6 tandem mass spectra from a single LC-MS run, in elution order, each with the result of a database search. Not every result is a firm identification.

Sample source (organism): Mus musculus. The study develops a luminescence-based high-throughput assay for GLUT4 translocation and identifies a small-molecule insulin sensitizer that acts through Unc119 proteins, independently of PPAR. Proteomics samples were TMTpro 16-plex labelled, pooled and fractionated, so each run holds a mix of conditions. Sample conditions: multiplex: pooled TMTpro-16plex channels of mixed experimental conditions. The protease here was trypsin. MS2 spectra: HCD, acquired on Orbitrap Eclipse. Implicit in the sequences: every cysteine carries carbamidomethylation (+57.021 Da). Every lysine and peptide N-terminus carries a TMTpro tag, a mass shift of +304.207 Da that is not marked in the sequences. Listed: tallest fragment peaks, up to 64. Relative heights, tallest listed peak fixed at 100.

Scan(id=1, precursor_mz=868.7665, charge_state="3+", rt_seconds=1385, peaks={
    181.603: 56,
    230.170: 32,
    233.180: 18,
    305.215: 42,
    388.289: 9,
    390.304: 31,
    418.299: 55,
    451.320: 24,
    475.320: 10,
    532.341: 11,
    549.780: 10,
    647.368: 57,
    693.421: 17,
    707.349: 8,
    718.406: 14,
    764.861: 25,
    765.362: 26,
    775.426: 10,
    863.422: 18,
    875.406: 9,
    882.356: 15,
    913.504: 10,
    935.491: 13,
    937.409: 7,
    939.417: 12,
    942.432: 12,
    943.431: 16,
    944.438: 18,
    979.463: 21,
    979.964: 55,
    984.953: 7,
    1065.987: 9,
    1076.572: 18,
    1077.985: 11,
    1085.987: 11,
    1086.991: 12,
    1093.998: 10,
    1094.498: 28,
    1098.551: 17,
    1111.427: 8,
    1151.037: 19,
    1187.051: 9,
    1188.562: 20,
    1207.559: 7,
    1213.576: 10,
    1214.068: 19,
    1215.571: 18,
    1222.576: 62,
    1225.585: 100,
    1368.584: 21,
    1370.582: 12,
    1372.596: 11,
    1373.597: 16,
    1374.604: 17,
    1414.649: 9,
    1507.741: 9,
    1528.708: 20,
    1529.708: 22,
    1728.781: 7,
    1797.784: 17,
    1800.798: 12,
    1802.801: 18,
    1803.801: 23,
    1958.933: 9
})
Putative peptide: unassigned

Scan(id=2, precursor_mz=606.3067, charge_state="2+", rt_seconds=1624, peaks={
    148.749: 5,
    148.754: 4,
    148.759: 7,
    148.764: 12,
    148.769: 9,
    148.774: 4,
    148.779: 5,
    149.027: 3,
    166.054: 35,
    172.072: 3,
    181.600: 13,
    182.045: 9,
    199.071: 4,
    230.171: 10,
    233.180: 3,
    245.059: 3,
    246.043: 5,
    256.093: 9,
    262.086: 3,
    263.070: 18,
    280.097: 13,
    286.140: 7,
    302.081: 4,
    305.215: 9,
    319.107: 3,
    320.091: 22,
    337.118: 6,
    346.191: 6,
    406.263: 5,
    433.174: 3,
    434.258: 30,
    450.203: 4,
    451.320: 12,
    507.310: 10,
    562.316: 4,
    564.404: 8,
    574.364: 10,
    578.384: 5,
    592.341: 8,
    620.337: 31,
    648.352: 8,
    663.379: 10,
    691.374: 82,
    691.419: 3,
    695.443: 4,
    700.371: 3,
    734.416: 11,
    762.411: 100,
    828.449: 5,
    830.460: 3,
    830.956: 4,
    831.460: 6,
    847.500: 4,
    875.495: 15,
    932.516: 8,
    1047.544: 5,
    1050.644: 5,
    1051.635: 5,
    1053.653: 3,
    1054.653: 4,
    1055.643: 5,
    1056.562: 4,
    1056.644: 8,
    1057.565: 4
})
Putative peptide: EWAALGNM(+15.99)
Probability: 0.99
Fragment annotation: 166.054 = y1 | 280.097 = y2 | 337.118 = y3 | 450.203 = y4 | 434.258 = b1 | 620.337 = b2 | 691.374 = b3 | 762.411 = b4 | 875.495 = b5 | 932.516 = b6 | 262.086 = y2-H2O | 263.070 = y2-NH3 | 319.107 = y3-H2O | 320.091 = y3-NH3 | 433.174 = y4-NH3 | 406.263 = a1 | 592.341 = a2 | 663.379 = a3 | 734.416 = a4 | 847.500 = a5 | 172.072 = int. GN | 305.215 = intact tag

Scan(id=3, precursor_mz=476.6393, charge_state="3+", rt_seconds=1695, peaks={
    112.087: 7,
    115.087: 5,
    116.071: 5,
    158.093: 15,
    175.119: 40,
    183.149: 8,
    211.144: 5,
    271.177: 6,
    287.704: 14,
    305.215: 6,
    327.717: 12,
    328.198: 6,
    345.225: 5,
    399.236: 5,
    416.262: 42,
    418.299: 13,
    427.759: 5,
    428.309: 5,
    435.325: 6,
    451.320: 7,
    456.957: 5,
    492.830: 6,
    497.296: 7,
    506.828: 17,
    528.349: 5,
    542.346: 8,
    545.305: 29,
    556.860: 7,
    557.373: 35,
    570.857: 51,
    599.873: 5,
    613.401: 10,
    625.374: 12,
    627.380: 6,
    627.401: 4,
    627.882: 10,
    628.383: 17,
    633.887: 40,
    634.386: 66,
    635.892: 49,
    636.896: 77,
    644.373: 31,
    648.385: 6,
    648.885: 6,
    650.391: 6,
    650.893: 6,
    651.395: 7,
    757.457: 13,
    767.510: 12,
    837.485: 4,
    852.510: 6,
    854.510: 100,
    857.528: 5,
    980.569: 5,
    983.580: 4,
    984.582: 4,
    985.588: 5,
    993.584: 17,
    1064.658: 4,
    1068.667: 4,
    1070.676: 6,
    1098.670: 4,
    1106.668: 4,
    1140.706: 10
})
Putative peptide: LRPLVEAGLR
Probability: 0.99
Fragment annotation: 175.119 = y1 | 345.225 = y3 | 416.262 = y4 | 545.305 = y5 | 644.373 = y6 | 757.457 = y7 | 854.510 = y8 | 427.759 = y8^2+ | 418.299 = b1 | 287.704 = b2^2+ | 506.828 = b6^2+ | 542.346 = b7^2+ | 1140.706 = b8 | 570.857 = b8^2+ | 627.401 = b9^2+ | 158.093 = y1-NH3 | 271.177 = y2-NH3 | 328.198 = y3-NH3 | 399.236 = y4-NH3 | 837.485 = y8-NH3 | 993.584 = y9-NH3 | 497.296 = y9-NH3^2+ | 557.373 = b2-NH3 | 327.717 = b3-NH3^2+ | 767.510 = b4-NH3 | 183.149 = int. PL-CO | 211.144 = int. PL | 112.087 = immonium R-NH3 | 305.215 = intact tag

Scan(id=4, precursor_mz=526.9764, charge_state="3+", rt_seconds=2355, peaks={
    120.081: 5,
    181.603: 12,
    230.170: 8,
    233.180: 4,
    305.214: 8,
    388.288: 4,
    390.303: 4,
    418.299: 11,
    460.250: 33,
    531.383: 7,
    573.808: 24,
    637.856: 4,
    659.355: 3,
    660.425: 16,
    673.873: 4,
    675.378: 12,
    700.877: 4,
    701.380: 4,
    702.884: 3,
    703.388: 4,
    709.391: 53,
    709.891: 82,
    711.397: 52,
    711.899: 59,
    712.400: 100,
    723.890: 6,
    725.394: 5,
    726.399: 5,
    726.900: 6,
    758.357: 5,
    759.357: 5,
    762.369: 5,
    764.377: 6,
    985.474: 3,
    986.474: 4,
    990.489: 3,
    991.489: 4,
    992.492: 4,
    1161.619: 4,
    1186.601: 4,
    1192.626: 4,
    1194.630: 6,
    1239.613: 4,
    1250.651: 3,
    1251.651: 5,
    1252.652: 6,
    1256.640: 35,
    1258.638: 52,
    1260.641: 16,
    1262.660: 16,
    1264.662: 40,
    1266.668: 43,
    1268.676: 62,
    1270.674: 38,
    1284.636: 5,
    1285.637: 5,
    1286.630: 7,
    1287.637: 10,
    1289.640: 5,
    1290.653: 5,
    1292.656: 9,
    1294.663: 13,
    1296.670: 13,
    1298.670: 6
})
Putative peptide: unknown

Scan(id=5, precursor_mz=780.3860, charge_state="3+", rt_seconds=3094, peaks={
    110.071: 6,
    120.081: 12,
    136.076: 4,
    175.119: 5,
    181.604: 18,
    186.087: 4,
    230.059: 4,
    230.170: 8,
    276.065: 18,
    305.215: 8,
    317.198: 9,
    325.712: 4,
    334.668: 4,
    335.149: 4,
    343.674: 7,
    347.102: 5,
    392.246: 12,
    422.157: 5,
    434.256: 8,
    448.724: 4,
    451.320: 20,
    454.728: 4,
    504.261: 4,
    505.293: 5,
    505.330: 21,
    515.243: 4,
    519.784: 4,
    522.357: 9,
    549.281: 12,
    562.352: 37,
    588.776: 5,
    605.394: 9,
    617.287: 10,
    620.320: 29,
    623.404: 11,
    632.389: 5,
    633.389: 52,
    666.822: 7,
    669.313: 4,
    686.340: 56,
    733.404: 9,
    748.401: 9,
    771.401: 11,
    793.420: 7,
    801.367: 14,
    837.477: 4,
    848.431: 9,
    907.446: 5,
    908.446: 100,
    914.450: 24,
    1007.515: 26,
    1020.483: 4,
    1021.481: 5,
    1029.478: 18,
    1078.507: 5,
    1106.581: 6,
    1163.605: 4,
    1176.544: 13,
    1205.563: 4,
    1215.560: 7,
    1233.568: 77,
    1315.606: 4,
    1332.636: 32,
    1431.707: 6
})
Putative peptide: SLGACDVVGFDLDHTLCR
Probability: 0.99
Fragment annotation: 175.119 = y1 | 335.149 = y2 | 549.281 = y4 | 686.340 = y5 | 343.674 = y5^2+ | 801.367 = y6 | 914.450 = y7 | 1029.478 = y8 | 515.243 = y8^2+ | 1176.544 = y9 | 588.776 = y9^2+ | 1233.568 = y10 | 617.287 = y10^2+ | 1332.636 = y11 | 666.822 = y11^2+ | 1431.707 = y12 | 392.246 = b1 | 505.330 = b2 | 562.352 = b3 | 633.389 = b4 | 793.420 = b5 | 908.446 = b6 | 1007.515 = b7 | 1106.581 = b8 | 1163.605 = b9 | 669.313 = y5-NH3 | 334.668 = y5-H2O^2+ | 448.724 = y7-H2O^2+ | 1215.560 = y10-H2O | 1315.606 = y11-NH3 | 605.394 = a4 | 276.065 = int. CD | 347.102 = int. ACD | 110.071 = immonium H | 120.081 = immonium F | 305.215 = intact tag

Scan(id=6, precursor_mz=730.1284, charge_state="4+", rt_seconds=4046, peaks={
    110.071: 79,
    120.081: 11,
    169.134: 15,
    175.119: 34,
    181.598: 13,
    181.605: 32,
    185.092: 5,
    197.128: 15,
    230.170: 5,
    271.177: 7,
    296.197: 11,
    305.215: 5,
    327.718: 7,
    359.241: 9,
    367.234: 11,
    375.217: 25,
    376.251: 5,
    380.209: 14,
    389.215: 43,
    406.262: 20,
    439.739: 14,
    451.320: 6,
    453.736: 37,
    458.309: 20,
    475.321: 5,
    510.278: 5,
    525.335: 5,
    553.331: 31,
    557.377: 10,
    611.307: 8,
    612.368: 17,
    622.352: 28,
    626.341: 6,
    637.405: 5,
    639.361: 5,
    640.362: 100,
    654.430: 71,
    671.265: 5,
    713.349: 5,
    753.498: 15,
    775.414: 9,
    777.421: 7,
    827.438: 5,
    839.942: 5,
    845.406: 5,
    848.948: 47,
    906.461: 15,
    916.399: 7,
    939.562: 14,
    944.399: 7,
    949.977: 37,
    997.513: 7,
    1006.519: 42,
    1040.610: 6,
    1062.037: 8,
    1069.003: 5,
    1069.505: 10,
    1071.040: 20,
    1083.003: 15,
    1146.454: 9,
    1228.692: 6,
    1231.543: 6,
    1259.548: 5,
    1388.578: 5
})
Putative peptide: TFSHELSDFGLESTTGEVPVVAIR, carrying a sodium ion in place of a proton (+21.982 Da) at an undetermined site
Probability: 0.90
Fragment annotation: 175.119 = y1 | 359.241 = y3 | 458.309 = y4 | 557.377 = y5 | 654.430 = y6 | 327.718 = y6^2+ | 753.498 = y7 | 939.562 = y9 | 1040.610 = y10 | 1228.692 = y12 | 775.414 = y15^2+ | 848.948 = y16^2+ | 949.977 = y18^2+ | 1006.519 = y19^2+ | 1071.040 = y20^2+ | 406.262 = b1 | 553.331 = b2 | 640.362 = b3 | 777.421 = b4 | 389.215 = b4^2+ | 906.461 = b5 | 453.736 = b5^2+ | 510.278 = b6^2+ | 611.307 = b8^2+ | 713.349 = b10^2+ | 845.406 = b12^2+ | 1083.003 = b17^2+ | 271.177 = y2-NH3 | 637.405 = y6-NH3 | 839.942 = y16-H2O^2+ | 997.513 = y19-H2O^2+ | 1062.037 = y20-H2O^2+ | 622.352 = b3-H2O | 380.209 = b4-H2O^2+ | 525.335 = a2 | 612.368 = a3 | 169.134 = int. VP-CO | 197.128 = int. VP | 296.197 = int. VPV | 367.234 = int. PVVA | 110.071 = immonium H | 120.081 = immonium F | 305.215 = intact tag